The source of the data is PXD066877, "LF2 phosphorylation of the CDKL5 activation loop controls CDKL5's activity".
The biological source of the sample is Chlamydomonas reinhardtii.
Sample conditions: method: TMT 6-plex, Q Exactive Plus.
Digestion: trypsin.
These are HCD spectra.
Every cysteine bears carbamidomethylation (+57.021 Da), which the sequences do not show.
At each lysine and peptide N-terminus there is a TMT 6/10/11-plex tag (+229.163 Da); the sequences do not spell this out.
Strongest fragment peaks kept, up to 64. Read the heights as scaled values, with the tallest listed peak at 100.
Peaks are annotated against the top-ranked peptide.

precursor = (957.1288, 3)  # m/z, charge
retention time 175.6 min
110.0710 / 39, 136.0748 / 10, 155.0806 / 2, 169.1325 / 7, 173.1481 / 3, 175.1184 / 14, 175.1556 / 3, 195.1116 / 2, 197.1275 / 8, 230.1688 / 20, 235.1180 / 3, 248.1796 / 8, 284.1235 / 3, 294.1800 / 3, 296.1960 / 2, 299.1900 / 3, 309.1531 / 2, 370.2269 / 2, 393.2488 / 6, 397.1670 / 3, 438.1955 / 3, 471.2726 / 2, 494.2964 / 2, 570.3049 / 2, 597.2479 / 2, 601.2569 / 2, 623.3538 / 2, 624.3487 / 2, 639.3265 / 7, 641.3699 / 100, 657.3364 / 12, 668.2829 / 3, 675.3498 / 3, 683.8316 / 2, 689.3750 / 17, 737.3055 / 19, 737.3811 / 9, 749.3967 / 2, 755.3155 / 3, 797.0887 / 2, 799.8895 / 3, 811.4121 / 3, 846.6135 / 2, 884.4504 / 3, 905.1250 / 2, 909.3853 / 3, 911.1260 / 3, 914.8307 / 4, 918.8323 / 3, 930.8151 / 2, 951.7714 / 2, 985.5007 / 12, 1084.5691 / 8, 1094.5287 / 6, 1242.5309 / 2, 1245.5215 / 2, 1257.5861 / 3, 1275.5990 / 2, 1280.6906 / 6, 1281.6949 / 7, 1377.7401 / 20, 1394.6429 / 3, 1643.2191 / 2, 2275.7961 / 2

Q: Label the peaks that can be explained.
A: Imm-H (110.07), Imm-Y (136.07), internal PG (155.08), internal PV-CO (169.13), y1 (175.12), internal PP (195.11), internal PV (197.13), intact tag (230.17), internal HP (235.12), internal PGE (284.12), internal PPV (294.18), internal PVV (296.20), internal PGPG (309.15), b2-H3PO4 (370.23), internal PPVV (393.25), b1 (397.17), internal PGPGE (438.20), internal PPVVT (494.30), b4-H3PO4 (570.30), b3 (597.25), internal PGPGEY (601.26), y7-NH3 (624.35), y7 (641.37), b5-H3PO4 (657.34), b4 (668.28), y15^2 (689.38), b5-H2O (737.31), y16-NH3^2 (749.40), b5 (755.32), b7-H3PO4 (811.41), y10 (884.45), b7 (909.39), y11 (985.50), y12 (1084.57), b10-H3PO4 (1094.53), b11-H3PO4 (1257.59), y14 (1280.69), y14+i (1281.69), y15 (1377.74), b12-H3PO4 (1394.64)

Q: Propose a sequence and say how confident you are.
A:
1) S(+79.97)AEASPGPGEYHPPVVTAGDPAGAGLR	very strong

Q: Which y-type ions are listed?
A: y1, y7, y10, y11, y12, y14 and y15.